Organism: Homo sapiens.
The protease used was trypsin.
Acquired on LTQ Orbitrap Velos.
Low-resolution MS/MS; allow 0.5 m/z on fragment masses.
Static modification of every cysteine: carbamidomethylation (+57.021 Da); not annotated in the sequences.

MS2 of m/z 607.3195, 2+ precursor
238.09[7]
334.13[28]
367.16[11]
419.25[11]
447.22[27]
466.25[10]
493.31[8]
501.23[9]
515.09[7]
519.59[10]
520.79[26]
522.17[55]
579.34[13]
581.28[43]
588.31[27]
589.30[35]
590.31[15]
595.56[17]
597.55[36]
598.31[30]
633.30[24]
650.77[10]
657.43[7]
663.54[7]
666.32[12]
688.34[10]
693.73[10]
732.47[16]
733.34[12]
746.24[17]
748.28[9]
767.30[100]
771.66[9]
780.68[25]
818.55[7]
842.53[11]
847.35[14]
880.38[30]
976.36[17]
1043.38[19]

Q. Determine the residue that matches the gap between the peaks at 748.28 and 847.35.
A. The peaks are 99.07 apart, matching valine (V) with residue mass 99.07.

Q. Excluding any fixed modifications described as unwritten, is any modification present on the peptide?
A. Yes. Modification list: a heavy SILAC label on R10.

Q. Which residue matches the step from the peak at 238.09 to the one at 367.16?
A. For a gap of 129.07, the match is glutamate (E), with residue mass 129.04.

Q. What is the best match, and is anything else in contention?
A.
1. GIYLWDVEGR[+6.0201], 99%

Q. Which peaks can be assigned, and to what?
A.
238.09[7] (y2)
334.13[28] (b3)
367.16[11] (y3)
419.25[11] (a4)
447.22[27] (b4)
466.25[10] (y4)
493.31[8] (none)
501.23[9] (none)
515.09[7] (none)
519.59[10] (none)
520.79[26] (none)
522.17[55] (y8(2+))
579.34[13] (none)
581.28[43] (y5)
588.31[27] (none)
589.30[35] (none)
590.31[15] (none)
595.56[17] (none)
597.55[36] (none)
598.31[30] (none)
633.30[24] (b5)
650.77[10] (none)
657.43[7] (none)
663.54[7] (none)
666.32[12] (none)
688.34[10] (none)
693.73[10] (none)
732.47[16] (none)
733.34[12] (none)
746.24[17] (none)
748.28[9] (b6)
767.30[100] (y6)
771.66[9] (none)
780.68[25] (none)
818.55[7] (none)
842.53[11] (none)
847.35[14] (b7)
880.38[30] (y7)
976.36[17] (b8)
1043.38[19] (y8)

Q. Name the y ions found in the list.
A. y2, y3, y4, y5, y6, y7 and y8.

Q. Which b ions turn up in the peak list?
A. b3, b4, b5, b6, b7 and b8.

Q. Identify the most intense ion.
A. The m/z 767.30 peak is y6, meaning the last 6 residues (WDVEGR), charge 1+.